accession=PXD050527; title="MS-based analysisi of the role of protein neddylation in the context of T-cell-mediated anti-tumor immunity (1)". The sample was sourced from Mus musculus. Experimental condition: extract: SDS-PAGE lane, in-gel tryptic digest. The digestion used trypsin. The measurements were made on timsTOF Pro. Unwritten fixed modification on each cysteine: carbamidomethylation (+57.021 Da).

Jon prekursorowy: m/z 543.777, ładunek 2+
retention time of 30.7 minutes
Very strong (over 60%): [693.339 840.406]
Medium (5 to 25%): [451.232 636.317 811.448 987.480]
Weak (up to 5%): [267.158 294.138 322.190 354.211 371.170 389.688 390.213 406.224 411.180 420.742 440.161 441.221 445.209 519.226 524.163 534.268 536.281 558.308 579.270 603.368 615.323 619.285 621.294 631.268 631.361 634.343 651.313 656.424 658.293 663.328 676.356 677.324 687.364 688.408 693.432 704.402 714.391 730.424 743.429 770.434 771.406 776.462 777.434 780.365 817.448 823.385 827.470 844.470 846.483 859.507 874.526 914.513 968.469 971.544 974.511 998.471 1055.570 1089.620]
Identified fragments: 322.19 -> y2 +FR | 693.34 -> y6 | 840.41 -> y7 +F | 987.48 -> y8 +F | 451.23 -> b4 | 636.32 -> b6 +GQ | 823.39 -> y7-NH3 | 619.29 -> b6-NH3
Likeliest peptide: VFFGGQEFR 99%
Elemental formula: C52H71N13O13 | Monoisotopic mass: 1085.5294 Da | Explained intensity: 65% | Bond coverage: 6 of 8 | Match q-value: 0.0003 | Neutral mass: 1085.539 Da